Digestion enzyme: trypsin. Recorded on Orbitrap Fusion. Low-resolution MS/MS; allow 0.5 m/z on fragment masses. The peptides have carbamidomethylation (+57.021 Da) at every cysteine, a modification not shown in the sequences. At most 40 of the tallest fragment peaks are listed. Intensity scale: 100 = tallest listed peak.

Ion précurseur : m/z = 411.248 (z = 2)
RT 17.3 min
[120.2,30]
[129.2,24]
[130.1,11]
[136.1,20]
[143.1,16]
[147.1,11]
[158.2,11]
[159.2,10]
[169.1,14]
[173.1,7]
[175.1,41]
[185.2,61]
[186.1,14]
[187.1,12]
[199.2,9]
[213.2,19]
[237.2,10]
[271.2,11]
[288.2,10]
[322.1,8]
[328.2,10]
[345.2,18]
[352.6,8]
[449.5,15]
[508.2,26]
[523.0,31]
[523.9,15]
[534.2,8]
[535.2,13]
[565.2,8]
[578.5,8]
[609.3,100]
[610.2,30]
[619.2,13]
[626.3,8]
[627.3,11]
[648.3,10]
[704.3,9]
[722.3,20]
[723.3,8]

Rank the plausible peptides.
VLTYGIR (prob. 99%)

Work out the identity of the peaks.
609.3: y5
185.2: a2
175.1: y1
610.2: y5 iso1
508.2: y4
722.3: y6
136.1: imm(Y)
213.2: b2
345.2: y3
271.2: y2-NH3
288.2: y2
328.2: y3-NH3
352.6: y6-H2O++
534.2: b5
723.3: y6 iso1

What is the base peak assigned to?
The annotation at m/z 609.3 is y5, which stands for the last 5 residues (TYGIR), charge 1+.

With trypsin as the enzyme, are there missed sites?
Missed sites: 0.

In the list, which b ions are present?
b2 and b5.

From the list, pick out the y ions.
y1, y2, y3, y4, y5 and y6.